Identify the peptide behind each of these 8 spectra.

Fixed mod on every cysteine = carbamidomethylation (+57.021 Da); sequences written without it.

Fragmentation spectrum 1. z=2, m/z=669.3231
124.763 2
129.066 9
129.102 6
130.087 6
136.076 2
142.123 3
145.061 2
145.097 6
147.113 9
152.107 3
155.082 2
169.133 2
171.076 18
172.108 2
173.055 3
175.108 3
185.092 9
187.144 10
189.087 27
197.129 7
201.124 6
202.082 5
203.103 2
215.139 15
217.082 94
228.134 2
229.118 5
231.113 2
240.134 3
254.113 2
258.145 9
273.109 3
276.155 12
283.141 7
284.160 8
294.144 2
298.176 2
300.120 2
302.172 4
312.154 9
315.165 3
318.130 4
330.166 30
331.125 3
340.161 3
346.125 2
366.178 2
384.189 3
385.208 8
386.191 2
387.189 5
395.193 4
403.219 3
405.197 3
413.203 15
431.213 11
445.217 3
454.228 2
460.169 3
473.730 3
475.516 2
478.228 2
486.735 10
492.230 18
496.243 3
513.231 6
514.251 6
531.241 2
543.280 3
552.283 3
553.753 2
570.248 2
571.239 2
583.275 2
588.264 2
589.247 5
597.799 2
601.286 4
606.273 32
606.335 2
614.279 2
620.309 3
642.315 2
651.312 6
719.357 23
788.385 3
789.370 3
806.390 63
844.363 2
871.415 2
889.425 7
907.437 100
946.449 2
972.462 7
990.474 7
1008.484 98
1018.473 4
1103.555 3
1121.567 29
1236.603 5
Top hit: TDLTTSINSEEK
Match confidence: very strong
Close rivals: none in contention
Calculated monoisotopic mass: 1336.6358 Da
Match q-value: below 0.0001
From protein: ubiquitinyl hydrolase 1 (LOC113492721, A0A7E5VD15)
Residues: 202-213
Marked peaks:
129.102 → y1-H2O
130.087 → y1-NH3
147.113 → y1
175.108 → internal TT-CO
185.092 → internal TT-H2O
187.144 → internal LT-CO
189.087 → a2
197.129 → internal LT-H2O
201.124 → internal SI
202.082 → internal NS
203.103 → internal TT
215.139 → internal LT
217.082 → b2
228.134 → internal IN
229.118 → internal DL
258.145 → y2-H2O
276.155 → y2
302.172 → a3
312.154 → b3-H2O
315.165 → internal SIN
330.166 → b3
331.125 → internal NSE
346.125 → internal SEE
387.189 → y3-H2O
403.219 → a4
405.197 → y3
413.203 → b4-H2O
431.213 → b4
445.217 → y8-H2O^2
460.169 → internal NSEE
492.230 → y4
514.251 → b5-H2O
552.283 → y10-H2O^2
588.264 → y5-H2O
589.247 → y5-NH3
601.286 → b6-H2O
606.273 → y5
719.357 → y6
788.385 → y7-H2O
806.390 → y7
889.425 → y8-H2O
907.437 → y8
990.474 → y9-H2O
1008.484 → y9
1103.555 → y10-H2O
1121.567 → y10
1236.603 → y11

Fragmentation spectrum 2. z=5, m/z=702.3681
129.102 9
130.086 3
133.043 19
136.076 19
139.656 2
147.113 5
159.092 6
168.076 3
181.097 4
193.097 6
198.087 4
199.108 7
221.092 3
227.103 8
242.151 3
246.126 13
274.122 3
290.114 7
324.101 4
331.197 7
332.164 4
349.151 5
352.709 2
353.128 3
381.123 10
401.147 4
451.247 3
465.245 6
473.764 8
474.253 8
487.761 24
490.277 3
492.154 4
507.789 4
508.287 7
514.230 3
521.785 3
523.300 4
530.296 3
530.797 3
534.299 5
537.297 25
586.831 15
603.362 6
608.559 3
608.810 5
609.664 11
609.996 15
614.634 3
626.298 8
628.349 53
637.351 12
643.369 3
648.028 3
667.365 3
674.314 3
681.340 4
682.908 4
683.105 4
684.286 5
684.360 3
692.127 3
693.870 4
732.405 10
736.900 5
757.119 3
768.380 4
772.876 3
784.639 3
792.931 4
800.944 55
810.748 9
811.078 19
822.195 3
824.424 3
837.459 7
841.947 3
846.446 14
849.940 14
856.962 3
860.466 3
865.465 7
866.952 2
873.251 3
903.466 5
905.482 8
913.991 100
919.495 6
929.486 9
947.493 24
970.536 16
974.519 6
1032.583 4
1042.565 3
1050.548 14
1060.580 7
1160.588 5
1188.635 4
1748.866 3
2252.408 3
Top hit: YRAVLENTLQGYCLPEPYNTPRLREVVEK
Match confidence: strong
Close rivals: none in contention
Calculated monoisotopic mass: 3506.7980 Da
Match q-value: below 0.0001
From protein: Acetyl-CoA carboxylase isoform X1 (LOC113498903, A0A7E5W2N9)
Residues: 884-912
Marked peaks:
129.102 → y1-H2O
130.086 → y1-NH3
133.043 → immonium C(cam)
136.076 → immonium Y
147.113 → y1
181.097 → internal TP-H2O
193.097 → internal GY-CO
199.108 → internal TP
221.092 → internal GY
227.103 → internal PE
242.151 → internal LQ
246.126 → internal CL-CO
274.122 → internal CL
324.101 → internal YC
349.151 → internal QGY
381.123 → internal GYC
465.245 → b8-H2O^2
474.253 → b8^2
490.277 → b4
521.785 → b9-H2O^2
530.797 → b9^2
534.299 → y13^3
603.362 → b5
609.664 → y15^3
609.996 → y15^3 isotope
732.405 → b6
800.944 → y13^2
846.446 → b7
865.465 → y14^2
905.482 → y15-NH3^2
913.991 → y15^2
919.495 → a8
929.486 → b8-H2O
947.493 → b8
970.536 → y16^2
1032.583 → a9
1042.565 → b9-H2O
1050.548 → y17^2
1060.580 → b9
1160.588 → y19^2
1188.635 → b10

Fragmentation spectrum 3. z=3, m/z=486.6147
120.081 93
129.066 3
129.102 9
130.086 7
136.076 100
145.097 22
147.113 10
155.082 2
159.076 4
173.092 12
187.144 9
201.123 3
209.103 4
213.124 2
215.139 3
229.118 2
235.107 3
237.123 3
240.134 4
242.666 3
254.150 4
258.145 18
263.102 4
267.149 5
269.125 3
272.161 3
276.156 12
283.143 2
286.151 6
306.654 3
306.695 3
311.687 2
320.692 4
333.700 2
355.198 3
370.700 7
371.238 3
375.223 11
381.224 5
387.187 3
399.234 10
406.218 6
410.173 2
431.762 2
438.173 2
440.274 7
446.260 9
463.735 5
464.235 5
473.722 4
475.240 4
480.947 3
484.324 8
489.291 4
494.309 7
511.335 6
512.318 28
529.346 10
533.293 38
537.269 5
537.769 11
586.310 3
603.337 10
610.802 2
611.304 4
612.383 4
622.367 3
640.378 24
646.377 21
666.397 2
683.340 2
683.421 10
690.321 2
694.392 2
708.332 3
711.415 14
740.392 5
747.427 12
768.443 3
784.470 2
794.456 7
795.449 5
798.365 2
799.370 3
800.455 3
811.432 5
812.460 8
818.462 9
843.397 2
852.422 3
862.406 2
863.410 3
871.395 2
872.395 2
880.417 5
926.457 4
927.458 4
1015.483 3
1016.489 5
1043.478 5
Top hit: ERLLQATLSAVEK
Match confidence: very strong
Close rivals: none in contention
Calculated monoisotopic mass: 1456.8249 Da
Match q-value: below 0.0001
From protein: E3 ubiquitin protein ligase (LOC113491748, A0A7E5V8V6)
Residues: 744-756
Marked peaks:
129.102 → y1-H2O
130.086 → y1-NH3
147.113 → y1
254.150 → internal LSA-H2O
258.145 → y2-H2O
267.149 → y5^2
269.125 → b2-NH3
272.161 → internal LSA
276.156 → y2
286.151 → b2
311.687 → b5-H2O^2
320.692 → b5^2
371.238 → a3
375.223 → y3
381.224 → b3-H2O
387.187 → internal SAVE
399.234 → b3
446.260 → y4
484.324 → a4
494.309 → b4-H2O
511.335 → internal RLLQ
512.318 → b4
533.293 → y5
612.383 → a5
622.367 → b5-H2O
640.378 → b5
646.377 → y6
683.421 → a6
694.392 → b6-NH3
711.415 → b6
747.427 → y7
784.470 → a7
794.456 → b7-H2O
800.455 → y8-H2O
812.460 → b7
818.462 → y8

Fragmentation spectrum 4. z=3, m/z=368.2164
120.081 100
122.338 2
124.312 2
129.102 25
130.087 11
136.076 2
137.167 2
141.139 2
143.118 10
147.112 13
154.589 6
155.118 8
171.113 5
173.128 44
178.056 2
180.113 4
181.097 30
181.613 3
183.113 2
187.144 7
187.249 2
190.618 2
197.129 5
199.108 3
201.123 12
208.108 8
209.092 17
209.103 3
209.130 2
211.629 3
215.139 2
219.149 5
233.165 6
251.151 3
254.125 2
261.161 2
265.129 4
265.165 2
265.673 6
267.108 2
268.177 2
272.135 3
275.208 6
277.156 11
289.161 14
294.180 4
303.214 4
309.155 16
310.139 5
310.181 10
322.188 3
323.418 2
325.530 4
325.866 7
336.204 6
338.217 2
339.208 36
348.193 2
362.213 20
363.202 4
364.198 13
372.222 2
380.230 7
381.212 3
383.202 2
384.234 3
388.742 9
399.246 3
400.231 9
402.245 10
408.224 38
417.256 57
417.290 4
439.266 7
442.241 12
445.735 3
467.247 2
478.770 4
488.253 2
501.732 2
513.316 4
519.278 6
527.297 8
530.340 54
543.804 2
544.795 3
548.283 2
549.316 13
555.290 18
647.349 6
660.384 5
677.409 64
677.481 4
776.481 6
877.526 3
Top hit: QPTVFLNRK
Match confidence: very strong
Close rivals: none in contention
Calculated monoisotopic mass: 1101.6295 Da
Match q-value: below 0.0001
From protein: Small ribosomal subunit protein uS17 (LOC113499276, A0A7E5W4F0)
Residues: 12-20
Marked peaks:
120.081 → immonium F
129.102 → y1-H2O
130.087 → y1-NH3
147.112 → y1
171.113 → internal PT-CO
173.128 → internal TV-CO
181.097 → internal PT-H2O
183.113 → internal TV-H2O
199.108 → internal PT
201.123 → internal TV
208.108 → b2-H2O
209.092 → b2-NH3
209.130 → y3^2
233.165 → internal FL-CO
261.161 → internal FL
265.673 → y4^2
303.214 → y2
309.155 → b3-H2O
310.139 → b3-NH3
325.530 → y8^3
339.208 → y5^2
348.193 → internal TVF
362.213 → precursor-H2O^3
380.230 → y6-NH3^2
384.234 → internal LNR
388.742 → y6^2
399.246 → y3-H2O
400.231 → y3-NH3
408.224 → b4-H2O
417.256 → y3
439.266 → y7^2
478.770 → b8^2
513.316 → y4-NH3
530.340 → y4
555.290 → b5-H2O
660.384 → y5-NH3
677.409 → y5
776.481 → y6
877.526 → y7

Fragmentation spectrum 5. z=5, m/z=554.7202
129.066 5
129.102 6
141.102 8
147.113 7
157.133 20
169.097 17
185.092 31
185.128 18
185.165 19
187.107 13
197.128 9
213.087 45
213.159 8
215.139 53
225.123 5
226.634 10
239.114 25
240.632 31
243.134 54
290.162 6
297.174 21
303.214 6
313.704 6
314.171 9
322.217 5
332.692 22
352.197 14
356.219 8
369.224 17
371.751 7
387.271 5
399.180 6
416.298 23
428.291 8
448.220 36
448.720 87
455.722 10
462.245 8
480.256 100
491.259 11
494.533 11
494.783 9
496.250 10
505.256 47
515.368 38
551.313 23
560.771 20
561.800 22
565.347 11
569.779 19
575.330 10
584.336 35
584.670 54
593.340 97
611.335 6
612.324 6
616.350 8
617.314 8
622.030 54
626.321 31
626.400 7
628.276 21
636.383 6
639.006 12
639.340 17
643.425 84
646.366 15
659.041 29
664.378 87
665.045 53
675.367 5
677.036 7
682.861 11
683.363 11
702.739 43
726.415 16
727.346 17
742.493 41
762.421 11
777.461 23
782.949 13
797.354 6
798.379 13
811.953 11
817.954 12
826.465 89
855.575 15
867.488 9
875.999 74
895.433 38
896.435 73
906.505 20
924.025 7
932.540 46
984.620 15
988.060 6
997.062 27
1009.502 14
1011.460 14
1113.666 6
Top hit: HTLQLALELVSSRHAEELVQVLRK
Match confidence: very strong
Close rivals: none in contention
Calculated monoisotopic mass: 2768.5661 Da
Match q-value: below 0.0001
Marked peaks:
129.102 → y1-H2O
147.113 → y1
157.133 → internal LA-CO
169.097 → internal VS-H2O
185.128 → internal LA
185.165 → internal LV-CO
187.107 → internal VS
197.128 → internal TL-H2O
213.159 → internal LV
215.139 → internal TL
225.123 → internal LE-H2O
239.114 → b2
240.632 → b4^2
243.134 → internal LE
297.174 → b5^2
303.214 → y2
313.704 → y5-NH3^2
314.171 → internal ALE
322.217 → y5^2
332.692 → b6^2
352.197 → b3
356.219 → internal LEL
371.751 → y6^2
416.298 → y3
428.291 → y7^2
462.245 → b4-H2O
480.256 → b4
515.368 → y4
551.313 → y14^3
565.347 → a5
575.330 → b5-H2O
584.336 → y15^3
584.670 → y15^3 isotope
593.340 → b5
622.030 → y16^3
626.400 → y5-NH3
636.383 → a6
639.006 → b17^3
639.340 → b17^3 isotope
643.425 → y5
646.366 → b6-H2O
664.378 → b6
665.045 → y17^3
702.739 → y18^3
726.415 → y19^3
742.493 → y6
777.461 → b7
782.949 → y13^2
817.954 → y14-NH3^2
826.465 → y14^2
855.575 → y7
867.488 → y15-NH3^2
875.999 → y15^2
906.505 → b8
924.025 → y16-NH3^2
932.540 → y16^2
984.620 → y8
988.060 → y17-H2O^2
997.062 → y17^2
1113.666 → y9

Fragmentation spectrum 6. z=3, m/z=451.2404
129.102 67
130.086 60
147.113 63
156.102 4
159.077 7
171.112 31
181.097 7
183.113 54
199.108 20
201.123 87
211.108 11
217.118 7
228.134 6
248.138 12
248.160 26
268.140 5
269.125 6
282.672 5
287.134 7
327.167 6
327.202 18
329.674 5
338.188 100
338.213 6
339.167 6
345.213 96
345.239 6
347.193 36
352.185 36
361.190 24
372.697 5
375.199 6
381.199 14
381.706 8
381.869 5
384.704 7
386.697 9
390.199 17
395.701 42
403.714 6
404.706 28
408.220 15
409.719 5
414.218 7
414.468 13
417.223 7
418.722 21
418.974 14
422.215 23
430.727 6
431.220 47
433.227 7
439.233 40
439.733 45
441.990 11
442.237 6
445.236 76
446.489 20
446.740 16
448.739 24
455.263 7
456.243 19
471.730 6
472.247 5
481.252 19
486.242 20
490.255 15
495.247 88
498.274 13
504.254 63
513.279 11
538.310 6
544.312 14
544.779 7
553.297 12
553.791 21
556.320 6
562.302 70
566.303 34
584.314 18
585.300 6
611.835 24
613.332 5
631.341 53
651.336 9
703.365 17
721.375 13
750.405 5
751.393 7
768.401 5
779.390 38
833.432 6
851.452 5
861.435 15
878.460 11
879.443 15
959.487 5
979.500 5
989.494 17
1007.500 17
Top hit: EVQRAHSAQPTK
Match confidence: very strong
Close rivals: none in contention
Calculated monoisotopic mass: 1350.7004 Da
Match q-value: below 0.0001
From protein: Mortality factor 4-like protein 1 (LOC113503616, A0A7E5WM95)
Residues: 88-99
Marked peaks:
129.102 → y1-H2O
130.086 → y1-NH3
147.113 → y1
159.077 → internal SA
171.112 → internal PT-CO
181.097 → internal PT-H2O
199.108 → internal PT
201.123 → a2
211.108 → b2-H2O
228.134 → y4-H2O^2
248.138 → b4-H2O^2
248.160 → y2
269.125 → internal SAQ-H2O
287.134 → internal SAQ
327.167 → internal QPT
327.202 → y3-H2O
339.167 → b3-H2O
345.213 → y3
352.185 → b6-H2O^2
361.190 → b6^2
384.704 → y7^2
395.701 → b7-H2O^2
404.706 → b7^2
431.220 → b8-H2O^2
445.236 → precursor-H2O^3
455.263 → y4-H2O
456.243 → y4-NH3
495.247 → b9-H2O^2
498.274 → y9^2
504.254 → b9^2
513.279 → b4
544.312 → y5
553.297 → y10-H2O^2
553.791 → y10-NH3^2
556.320 → a5
562.302 → y10^2
566.303 → b5-H2O
584.314 → b5
611.835 → y11^2
613.332 → y6-H2O
631.341 → y6
703.365 → b6-H2O
721.375 → b6
768.401 → y7
851.452 → a8
861.435 → b8-H2O
879.443 → b8
979.500 → a9
989.494 → b9-H2O
1007.500 → b9

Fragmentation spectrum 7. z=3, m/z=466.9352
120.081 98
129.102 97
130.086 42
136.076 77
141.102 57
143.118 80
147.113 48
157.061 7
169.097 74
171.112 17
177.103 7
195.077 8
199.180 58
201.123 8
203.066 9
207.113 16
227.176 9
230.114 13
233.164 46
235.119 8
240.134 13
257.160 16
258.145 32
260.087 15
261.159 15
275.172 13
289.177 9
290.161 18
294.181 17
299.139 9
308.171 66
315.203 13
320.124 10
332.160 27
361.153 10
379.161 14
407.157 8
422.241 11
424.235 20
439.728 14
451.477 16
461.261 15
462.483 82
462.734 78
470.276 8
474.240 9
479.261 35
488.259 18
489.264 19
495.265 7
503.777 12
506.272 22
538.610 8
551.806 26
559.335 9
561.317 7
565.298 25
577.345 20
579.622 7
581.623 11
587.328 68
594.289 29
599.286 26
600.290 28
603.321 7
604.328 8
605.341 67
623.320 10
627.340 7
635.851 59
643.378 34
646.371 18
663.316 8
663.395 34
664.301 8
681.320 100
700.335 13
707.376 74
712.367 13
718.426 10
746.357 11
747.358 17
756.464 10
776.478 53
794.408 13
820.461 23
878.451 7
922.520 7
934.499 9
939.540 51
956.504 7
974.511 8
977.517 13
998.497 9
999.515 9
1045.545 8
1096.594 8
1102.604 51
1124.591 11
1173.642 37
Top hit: KPAYYLNRVFK
Match confidence: very strong
Close rivals: none in contention
Calculated monoisotopic mass: 1397.7820 Da
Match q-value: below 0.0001
From protein: Calsyntenin-1 (LOC113495942, A0A7E5VQW4)
Residues: 727-737
Marked peaks:
120.081 → immonium F
129.102 → y1-H2O
130.086 → y1-NH3
136.076 → immonium Y
147.113 → y1
294.181 → y2
332.160 → internal PAY
424.235 → y10^3
461.261 → precursor-NH3^3
470.276 → y7^2
495.265 → b8-NH3^2
503.777 → b8^2
551.806 → y8^2
587.328 → y9^2
623.320 → b5
627.340 → y10-NH3^2
635.851 → y10^2
646.371 → y5-NH3
663.395 → y5
776.478 → y6
922.520 → y7-NH3
939.540 → y7
1102.604 → y8
1173.642 → y9

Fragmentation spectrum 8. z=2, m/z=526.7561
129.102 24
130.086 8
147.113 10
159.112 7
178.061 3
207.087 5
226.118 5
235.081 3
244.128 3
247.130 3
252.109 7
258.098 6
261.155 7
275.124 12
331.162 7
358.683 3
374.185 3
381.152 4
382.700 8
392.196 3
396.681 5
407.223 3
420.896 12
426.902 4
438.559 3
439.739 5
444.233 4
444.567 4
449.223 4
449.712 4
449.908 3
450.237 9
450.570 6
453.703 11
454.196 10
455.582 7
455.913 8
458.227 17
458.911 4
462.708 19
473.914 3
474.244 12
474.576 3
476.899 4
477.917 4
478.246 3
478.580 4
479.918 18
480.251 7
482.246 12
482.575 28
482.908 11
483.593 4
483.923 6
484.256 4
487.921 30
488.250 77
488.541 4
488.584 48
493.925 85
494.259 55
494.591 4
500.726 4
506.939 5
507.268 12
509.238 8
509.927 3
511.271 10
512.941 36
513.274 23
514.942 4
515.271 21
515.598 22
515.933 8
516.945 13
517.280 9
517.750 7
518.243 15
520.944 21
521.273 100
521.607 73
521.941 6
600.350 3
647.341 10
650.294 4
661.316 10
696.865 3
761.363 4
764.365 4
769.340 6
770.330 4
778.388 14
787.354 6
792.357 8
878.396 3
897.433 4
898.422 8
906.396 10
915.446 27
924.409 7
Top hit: KCLAMGMNK
Match confidence: strong
Close rivals: none in contention
Calculated monoisotopic mass: 1051.4977 Da
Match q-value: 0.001
From protein: Photoreceptor-specific nuclear receptor-like (LOC113499577, A0A7E5W5E0)
Residues: 102-110
Marked peaks:
129.102 → y1-H2O
130.086 → y1-NH3
147.113 → y1
244.128 → y2-NH3
261.155 → y2
331.162 → b6^2
374.185 → y3-H2O
392.196 → y3
396.681 → b7^2
453.703 → b8^2
454.196 → y8-NH3^2
462.708 → y8^2
517.750 → precursor-H2O^2
518.243 → precursor-NH3^2
661.316 → b6
764.365 → a7
792.357 → b7
906.396 → b8
924.409 → y8

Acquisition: Species sampled: Trichoplusia ni. Conditions of this sample: strain: High Five cells; material: purified recombinant human UBR4/KCMF1/CALM1 complex with copurified insect proteins; extract: HisTrap affinity and size-exclusion purification. enzyme=trypsin. Mass spectrometer Orbitrap Exploris 480, fragmentation HCD.